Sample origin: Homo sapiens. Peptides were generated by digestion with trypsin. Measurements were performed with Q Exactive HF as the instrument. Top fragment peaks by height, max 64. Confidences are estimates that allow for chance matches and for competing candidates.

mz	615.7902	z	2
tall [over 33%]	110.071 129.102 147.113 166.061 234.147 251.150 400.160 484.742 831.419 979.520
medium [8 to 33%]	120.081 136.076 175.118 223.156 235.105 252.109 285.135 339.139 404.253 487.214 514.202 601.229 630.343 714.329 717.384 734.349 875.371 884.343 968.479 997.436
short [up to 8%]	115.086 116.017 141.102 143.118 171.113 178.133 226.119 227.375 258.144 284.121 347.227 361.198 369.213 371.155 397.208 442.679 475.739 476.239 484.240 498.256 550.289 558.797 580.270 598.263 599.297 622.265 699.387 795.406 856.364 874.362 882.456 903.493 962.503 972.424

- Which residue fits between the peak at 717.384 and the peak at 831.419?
  With a residue mass of 114.043, asparagine (N) matches the gap of 114.035.

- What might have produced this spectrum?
  - DFHNSPEGISK, firm, 99%

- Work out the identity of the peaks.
  110.071 imm H | 234.147 y2 | 484.742 y9^2 | 129.102 y1-18 | 831.419 y8 | 400.160 b3 | 147.113 y1 | 630.343 y6 | 717.384 y7 | 601.229 b5 | 235.105 a2 | 514.202 b4 | 884.343 b8 | 404.253 y4 | 252.109 int. HN | 120.081 imm F | 285.135 int. FH | 339.139 int. HNS | 968.479 y9 | 997.436 b9 | 171.113 int. GI | 284.121 int. PEG | 476.239 y9-18^2 M+1 | 475.739 y9-18^2 | 484.240 int. PEGIS | 442.679 b8^2 | 143.118 int. GI-28 | 397.208 int. PEGI | 258.144 y5-18^2 | 371.155 int. SPEG | 347.227 y3

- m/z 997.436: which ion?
  Ion: b9. m/z: 997.436. Corresponds to the first 9 residues (DFHNSPEGI), charge 1+.

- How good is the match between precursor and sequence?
  Referenced to the computed m/z of 615.7911, the error is -1.5 ppm.